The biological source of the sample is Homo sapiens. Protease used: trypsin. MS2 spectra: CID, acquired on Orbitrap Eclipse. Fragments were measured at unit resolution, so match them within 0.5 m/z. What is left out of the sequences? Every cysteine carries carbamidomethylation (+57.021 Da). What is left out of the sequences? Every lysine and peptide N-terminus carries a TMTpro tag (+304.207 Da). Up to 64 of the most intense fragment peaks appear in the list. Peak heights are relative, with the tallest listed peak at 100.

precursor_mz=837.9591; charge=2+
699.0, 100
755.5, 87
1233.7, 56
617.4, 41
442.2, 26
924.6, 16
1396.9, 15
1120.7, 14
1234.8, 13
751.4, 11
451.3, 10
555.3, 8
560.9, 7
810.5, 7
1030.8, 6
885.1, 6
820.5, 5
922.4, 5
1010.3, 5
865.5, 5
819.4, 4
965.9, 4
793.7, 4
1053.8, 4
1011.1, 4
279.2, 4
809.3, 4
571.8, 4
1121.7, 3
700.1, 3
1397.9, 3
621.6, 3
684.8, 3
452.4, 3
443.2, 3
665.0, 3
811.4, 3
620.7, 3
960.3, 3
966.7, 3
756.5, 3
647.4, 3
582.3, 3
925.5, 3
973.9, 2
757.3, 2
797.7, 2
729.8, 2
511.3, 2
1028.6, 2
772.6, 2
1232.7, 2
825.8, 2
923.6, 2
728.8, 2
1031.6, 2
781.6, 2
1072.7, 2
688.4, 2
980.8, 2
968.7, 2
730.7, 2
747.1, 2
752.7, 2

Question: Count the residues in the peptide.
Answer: Length: 12 residues.

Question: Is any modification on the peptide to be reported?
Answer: Yes, the peptide carries oxidation on M12.

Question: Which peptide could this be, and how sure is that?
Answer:
1. SAAIYNPVIYIM[+15.9949]: very high, 99%

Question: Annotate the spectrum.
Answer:
279.2  y2
442.2  y3
443.2  y3 iso1
555.3  y4
647.4  b4
751.4  y6
810.5  b5
811.4  b5 iso1
865.5  y7
924.6  b6
925.5  b6 iso1
1028.6  y8
1120.7  b8
1121.7  b8 iso1
1233.7  b9
1234.8  b9 iso1
1396.9  b10
1397.9  b10 iso1

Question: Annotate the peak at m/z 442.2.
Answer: m/z 442.2 = y3; the last 3 residues (YIM), charge 1+.

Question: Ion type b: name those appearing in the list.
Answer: b4, b5, b6, b8, b9 and b10.